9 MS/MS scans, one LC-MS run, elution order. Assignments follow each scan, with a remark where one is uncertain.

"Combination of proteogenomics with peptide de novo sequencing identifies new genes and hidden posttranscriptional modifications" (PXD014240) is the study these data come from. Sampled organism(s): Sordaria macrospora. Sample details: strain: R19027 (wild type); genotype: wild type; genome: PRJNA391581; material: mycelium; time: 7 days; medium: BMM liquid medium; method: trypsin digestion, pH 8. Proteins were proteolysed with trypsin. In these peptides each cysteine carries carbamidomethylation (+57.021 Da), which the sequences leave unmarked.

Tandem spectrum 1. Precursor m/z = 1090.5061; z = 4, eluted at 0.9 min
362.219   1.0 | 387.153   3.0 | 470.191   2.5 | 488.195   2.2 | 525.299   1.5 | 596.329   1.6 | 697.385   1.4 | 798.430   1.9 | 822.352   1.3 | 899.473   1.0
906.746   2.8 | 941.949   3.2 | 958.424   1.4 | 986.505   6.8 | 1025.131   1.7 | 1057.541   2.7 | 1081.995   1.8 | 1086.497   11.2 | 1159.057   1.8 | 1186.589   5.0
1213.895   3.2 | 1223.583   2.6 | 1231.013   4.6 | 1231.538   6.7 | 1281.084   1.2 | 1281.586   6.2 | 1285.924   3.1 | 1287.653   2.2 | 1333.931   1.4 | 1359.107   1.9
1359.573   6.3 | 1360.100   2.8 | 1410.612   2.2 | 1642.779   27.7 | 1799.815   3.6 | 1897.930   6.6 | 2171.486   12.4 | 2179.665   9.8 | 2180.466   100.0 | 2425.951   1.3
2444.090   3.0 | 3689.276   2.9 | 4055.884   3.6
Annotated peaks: no ion series assigned
Peptide: none found

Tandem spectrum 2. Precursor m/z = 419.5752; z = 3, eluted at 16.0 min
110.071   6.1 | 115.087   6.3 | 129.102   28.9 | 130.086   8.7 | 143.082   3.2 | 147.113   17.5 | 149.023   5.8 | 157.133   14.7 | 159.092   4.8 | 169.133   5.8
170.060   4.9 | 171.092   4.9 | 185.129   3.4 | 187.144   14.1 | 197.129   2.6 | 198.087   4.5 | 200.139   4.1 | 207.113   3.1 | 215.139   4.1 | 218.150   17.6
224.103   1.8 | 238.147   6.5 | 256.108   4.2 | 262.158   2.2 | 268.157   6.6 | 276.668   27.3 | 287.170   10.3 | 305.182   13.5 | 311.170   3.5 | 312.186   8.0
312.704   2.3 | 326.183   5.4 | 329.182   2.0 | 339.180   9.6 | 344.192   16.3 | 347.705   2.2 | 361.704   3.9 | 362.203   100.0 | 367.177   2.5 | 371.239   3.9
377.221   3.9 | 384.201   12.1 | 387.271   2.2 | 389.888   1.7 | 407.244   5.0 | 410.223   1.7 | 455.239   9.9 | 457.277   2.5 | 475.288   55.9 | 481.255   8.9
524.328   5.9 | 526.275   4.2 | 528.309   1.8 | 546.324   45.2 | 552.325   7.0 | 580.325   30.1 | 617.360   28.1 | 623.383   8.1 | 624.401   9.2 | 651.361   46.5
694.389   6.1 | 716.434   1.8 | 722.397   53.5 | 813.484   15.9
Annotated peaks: no ion series assigned
Peptide: unidentified

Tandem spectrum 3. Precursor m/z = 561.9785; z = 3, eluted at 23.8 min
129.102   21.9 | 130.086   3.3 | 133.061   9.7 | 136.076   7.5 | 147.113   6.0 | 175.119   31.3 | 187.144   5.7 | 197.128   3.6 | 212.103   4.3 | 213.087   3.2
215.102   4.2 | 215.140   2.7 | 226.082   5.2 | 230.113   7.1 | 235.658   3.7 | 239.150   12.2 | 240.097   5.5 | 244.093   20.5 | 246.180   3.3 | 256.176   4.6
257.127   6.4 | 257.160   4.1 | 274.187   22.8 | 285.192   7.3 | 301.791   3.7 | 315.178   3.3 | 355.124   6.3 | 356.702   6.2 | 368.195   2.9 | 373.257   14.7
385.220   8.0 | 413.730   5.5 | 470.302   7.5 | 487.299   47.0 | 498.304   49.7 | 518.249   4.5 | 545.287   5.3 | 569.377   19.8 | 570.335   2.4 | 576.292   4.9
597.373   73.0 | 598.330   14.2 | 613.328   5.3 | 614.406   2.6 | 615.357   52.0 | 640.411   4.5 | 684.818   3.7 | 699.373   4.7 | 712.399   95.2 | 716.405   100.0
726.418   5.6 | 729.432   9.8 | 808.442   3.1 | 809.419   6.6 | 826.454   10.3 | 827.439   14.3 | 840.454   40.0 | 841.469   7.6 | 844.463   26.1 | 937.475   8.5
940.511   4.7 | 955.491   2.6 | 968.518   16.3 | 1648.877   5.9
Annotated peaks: no ion series assigned
Peptide: unknown

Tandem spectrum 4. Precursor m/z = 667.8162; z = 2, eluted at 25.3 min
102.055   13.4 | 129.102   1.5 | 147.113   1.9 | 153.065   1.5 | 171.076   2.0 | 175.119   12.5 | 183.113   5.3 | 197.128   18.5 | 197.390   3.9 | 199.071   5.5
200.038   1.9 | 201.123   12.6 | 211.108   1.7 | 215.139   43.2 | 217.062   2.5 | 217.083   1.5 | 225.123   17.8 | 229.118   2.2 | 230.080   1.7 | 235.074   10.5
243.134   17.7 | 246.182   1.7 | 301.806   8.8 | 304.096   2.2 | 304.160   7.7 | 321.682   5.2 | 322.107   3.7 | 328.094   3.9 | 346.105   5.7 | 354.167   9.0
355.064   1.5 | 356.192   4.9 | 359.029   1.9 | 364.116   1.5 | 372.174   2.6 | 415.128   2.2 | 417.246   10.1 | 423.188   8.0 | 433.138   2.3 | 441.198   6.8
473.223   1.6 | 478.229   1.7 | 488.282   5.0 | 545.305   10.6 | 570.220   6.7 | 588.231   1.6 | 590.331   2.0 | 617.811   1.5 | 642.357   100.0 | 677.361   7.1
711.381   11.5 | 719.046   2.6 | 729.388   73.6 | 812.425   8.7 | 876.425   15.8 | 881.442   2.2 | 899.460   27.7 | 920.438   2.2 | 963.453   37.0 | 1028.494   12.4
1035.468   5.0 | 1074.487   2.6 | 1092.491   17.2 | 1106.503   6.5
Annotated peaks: no ion series assigned
Peptide: unknown

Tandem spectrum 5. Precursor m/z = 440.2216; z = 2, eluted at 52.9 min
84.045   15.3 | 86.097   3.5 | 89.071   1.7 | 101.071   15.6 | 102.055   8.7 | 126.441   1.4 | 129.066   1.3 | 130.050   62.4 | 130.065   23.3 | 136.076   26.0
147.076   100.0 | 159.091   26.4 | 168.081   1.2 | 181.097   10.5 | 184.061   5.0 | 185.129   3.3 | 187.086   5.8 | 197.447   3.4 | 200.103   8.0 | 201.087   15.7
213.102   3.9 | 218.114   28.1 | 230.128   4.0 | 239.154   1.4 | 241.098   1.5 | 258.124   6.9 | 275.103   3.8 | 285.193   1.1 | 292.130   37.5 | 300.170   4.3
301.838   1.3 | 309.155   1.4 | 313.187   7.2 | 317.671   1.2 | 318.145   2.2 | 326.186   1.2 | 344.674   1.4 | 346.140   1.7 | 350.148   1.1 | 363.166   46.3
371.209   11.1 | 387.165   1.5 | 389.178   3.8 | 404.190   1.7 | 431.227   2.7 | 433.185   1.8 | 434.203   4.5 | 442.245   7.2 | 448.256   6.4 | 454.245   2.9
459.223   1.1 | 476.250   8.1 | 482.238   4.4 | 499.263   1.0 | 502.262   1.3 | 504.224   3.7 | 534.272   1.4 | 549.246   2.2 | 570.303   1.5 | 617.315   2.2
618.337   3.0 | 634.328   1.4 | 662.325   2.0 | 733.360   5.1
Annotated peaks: no ion series assigned
Peptide: no peptide assigned

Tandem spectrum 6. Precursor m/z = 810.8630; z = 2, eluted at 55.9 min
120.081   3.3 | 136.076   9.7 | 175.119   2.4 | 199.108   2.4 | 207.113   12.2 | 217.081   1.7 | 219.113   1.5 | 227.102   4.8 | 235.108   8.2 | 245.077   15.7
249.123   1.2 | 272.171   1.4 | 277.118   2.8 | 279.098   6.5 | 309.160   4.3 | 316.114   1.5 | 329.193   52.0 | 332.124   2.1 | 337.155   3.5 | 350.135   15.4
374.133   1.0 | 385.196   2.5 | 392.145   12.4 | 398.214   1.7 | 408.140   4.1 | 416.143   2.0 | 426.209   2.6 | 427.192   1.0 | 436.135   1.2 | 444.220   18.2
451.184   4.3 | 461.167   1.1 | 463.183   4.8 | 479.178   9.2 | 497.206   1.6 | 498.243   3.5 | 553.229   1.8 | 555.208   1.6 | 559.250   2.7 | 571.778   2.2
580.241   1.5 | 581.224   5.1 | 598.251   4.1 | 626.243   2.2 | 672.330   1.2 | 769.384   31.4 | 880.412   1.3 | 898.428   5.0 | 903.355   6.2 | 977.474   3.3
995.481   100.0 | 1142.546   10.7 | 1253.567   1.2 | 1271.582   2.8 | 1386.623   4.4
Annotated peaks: no ion series assigned
Peptide: not identified

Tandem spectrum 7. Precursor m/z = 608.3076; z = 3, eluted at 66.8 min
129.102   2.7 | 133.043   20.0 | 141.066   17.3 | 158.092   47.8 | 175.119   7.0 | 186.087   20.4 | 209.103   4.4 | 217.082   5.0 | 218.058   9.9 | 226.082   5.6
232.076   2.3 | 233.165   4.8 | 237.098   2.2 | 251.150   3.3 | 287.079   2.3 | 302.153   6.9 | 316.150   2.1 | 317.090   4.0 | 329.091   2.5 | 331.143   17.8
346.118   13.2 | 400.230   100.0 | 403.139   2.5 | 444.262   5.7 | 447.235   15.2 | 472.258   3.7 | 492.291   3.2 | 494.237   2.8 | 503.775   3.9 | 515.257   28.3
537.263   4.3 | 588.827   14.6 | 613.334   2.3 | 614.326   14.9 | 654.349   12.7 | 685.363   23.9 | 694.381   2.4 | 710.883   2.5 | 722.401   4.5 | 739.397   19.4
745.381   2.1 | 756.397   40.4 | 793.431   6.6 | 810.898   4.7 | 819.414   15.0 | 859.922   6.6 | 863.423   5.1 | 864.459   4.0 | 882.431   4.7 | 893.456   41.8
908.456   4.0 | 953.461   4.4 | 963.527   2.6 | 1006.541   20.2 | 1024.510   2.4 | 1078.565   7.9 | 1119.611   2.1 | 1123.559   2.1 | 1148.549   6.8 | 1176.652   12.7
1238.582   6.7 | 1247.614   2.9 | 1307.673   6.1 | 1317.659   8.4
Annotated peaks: no ion series assigned
Peptide: unidentified

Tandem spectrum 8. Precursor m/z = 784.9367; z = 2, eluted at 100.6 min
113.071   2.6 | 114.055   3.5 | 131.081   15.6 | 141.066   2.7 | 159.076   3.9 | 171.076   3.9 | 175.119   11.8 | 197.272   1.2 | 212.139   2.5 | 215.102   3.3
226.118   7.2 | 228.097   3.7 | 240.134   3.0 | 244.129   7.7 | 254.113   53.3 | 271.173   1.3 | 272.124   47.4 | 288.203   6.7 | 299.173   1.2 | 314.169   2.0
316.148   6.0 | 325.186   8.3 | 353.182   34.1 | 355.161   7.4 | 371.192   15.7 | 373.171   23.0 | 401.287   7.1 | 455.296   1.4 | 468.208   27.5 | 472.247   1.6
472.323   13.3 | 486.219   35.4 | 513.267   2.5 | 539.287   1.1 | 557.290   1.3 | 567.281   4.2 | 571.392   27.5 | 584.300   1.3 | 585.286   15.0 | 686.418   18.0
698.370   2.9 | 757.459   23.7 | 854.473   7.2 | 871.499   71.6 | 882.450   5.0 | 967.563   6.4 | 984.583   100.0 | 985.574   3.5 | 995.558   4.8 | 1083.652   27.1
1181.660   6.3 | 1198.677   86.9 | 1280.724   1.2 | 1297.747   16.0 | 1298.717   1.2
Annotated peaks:
175.119: y1 +R
871.499: y8
984.583: y9 +L
585.286: b5
698.370: b6 +L
854.473: y8-NH3
967.563: y9-NH3
567.281: b5-H2O
557.290: a5
Peptide: LNDELLASLPTLNR (0.55)

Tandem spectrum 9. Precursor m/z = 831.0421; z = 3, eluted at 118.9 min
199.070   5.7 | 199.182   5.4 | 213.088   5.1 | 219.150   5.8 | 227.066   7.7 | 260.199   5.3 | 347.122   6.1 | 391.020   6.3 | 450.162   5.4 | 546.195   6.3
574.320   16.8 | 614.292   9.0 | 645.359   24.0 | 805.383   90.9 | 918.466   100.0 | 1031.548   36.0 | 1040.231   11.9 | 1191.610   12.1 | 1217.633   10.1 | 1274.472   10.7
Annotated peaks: no ion series assigned
Peptide: unidentified